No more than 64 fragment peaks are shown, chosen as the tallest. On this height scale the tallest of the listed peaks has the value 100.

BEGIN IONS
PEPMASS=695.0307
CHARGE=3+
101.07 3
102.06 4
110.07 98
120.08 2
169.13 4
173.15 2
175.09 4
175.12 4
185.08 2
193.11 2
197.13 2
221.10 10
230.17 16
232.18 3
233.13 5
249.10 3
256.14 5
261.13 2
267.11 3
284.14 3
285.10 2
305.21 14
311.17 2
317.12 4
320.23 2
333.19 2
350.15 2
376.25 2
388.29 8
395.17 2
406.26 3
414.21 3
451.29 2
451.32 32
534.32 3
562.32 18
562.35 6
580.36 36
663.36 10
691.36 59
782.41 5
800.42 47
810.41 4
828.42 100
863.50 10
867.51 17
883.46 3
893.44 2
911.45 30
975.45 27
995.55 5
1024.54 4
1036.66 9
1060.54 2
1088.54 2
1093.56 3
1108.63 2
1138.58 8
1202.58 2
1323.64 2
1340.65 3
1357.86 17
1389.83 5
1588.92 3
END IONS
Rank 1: (tmtpro)-EQEHM(ox)INW(ox)VEK(tmtpro)
Assignment confidence: more likely than not
Not ruled out: nothing close
Fragment annotation: 828.42 = b4 | 110.07 = imm. H | 691.36 = b3 | 800.42 = a4 | 580.36 = y2 | 451.32 = y1 | 911.45 = b5-CH4SO | 975.45 = b5 | 562.32 = b2 | 305.21 = whole tag | 663.36 = a3 | 863.50 = y4-H2O | 1138.58 = b7-CH4SO | 562.35 = y2-H2O | 233.13 = internal M(ox)I-CO | 995.55 = y5 | 317.12 = internal NW(ox) | 810.41 = b4-H2O | 102.06 = imm. E | 1024.54 = b6-CH4SO | 267.11 = internal EH | 101.07 = imm. Q | 1340.65 = b8-CH4SO | 249.10 = internal EH-H2O | 534.32 = a2 | 406.26 = a1 | 261.13 = internal M(ox)I | 395.17 = internal QEH | 285.10 = internal HM(ox) | 1060.54 = a6 | 1088.54 = b6 | 1202.58 = b7 | 1108.63 = y6

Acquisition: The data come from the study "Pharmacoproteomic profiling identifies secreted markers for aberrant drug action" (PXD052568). The biological source of the sample is Homo sapiens. Experimental condition: strain: HepaRG. The protein sample was treated with trypsin for digestion.